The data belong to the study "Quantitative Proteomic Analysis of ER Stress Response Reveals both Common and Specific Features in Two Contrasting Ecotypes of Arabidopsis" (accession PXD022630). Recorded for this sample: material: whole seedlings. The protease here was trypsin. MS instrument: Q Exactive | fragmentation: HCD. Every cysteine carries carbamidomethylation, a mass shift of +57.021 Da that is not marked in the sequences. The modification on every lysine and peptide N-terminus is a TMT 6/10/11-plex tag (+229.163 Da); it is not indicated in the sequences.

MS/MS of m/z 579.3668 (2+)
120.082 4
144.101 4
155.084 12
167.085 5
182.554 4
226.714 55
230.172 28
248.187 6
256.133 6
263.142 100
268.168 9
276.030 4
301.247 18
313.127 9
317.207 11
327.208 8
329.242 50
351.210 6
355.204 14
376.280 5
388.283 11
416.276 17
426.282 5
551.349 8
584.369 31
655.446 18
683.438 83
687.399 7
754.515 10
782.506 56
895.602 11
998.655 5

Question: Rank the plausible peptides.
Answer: VPTGVVIPF
Assignment confidence: very strong, 99%

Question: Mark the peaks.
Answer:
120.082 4 immonium F
144.101 4 n/a
155.084 12 n/a
167.085 5 n/a
182.554 4 n/a
226.714 55 n/a
230.172 28 cleaved tag
248.187 6 n/a
256.133 6 PTG internal
263.142 100 y2
268.168 9 n/a
276.030 4 n/a
301.247 18 a1
313.127 9 n/a
317.207 11 n/a
327.208 8 n/a
329.242 50 b1
351.210 6 n/a
355.204 14 PTGV internal
376.280 5 n/a
388.283 11 n/a
416.276 17 n/a
426.282 5 n/a
551.349 8 n/a
584.369 31 b4
655.446 18 a5
683.438 83 b5
687.399 7 n/a
754.515 10 a6
782.506 56 b6
895.602 11 b7
998.655 5 n/a

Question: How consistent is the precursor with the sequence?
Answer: Calculated m/z: 579.3602; error: +11.4 ppm.

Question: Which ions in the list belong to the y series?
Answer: y2.

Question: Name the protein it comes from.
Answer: Phosphoglucan, water dikinase, chloroplastic (GWD3, Q6ZY51), residues 908 to 916; number of other genes with the same peptide: 4.